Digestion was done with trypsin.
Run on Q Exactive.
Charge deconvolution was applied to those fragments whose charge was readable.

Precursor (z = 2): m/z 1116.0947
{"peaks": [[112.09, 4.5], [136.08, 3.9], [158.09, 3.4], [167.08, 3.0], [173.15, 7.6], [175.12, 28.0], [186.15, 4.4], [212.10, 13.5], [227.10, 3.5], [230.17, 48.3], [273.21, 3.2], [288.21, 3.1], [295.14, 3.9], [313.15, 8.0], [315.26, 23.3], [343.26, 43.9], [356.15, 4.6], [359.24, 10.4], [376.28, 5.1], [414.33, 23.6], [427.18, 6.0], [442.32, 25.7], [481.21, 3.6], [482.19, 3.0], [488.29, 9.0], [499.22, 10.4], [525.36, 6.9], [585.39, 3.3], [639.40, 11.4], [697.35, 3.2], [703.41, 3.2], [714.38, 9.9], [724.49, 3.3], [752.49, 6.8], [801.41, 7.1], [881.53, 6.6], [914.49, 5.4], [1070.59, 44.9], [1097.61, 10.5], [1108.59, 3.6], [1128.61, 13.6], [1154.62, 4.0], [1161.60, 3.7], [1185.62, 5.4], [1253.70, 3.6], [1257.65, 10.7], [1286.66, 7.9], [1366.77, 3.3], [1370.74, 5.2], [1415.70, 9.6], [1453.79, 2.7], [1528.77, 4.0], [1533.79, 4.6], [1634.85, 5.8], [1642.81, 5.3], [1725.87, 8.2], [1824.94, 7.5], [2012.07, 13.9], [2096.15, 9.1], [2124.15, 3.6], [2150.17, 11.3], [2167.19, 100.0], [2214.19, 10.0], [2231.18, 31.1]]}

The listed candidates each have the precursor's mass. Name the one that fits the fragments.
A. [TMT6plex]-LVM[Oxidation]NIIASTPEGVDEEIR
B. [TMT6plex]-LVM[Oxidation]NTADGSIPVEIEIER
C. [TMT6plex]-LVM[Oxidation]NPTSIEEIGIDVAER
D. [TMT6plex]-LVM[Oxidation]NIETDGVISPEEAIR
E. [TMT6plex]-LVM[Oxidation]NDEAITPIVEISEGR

Answer: D
Count the b and y ions that match: 8 for A, 8 for B, 6 for C, 17 for D and 6 for E.

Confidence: 99%
Annotated peaks: 175.12 (y1 +R), 288.21 (y2 +I), 359.24 (y3 +A), 488.29 (y4 +E), 714.38 (y6 +PE), 801.41 (y7 +S), 914.49 (y8 +I), 1070.59 (y10 +GV), 1185.62 (y11 +D), 1286.66 (y12 +T), 1415.70 (y13 +E), 1528.77 (y14 +I), 1642.81 (y15 +N), 343.26 (b1 +[TMT6plex]-L), 442.32 (b2 +V), 703.41 (b4 +M[Oxidation]N), 1161.60 (b8), 158.09 (y1-NH3), 697.35 (y6-NH3), 1725.87 (y16-CH4SO), 1824.94 (y17-CH4SO), 525.36 (b3-CH4SO), 639.40 (b4-CH4SO), 752.49 (b5-CH4SO), 881.53 (b6-CH4SO), 1097.61 (b8-CH4SO), 1154.62 (b9-CH4SO), 1253.70 (b10-CH4SO), 315.26 (a1), 414.33 (a2), 2231.18 (p), 227.10 (int PE), 356.15 (int PEE), 427.18 (int PEEA), 112.09 (Imm-R-NH3), 230.17 (tag ion)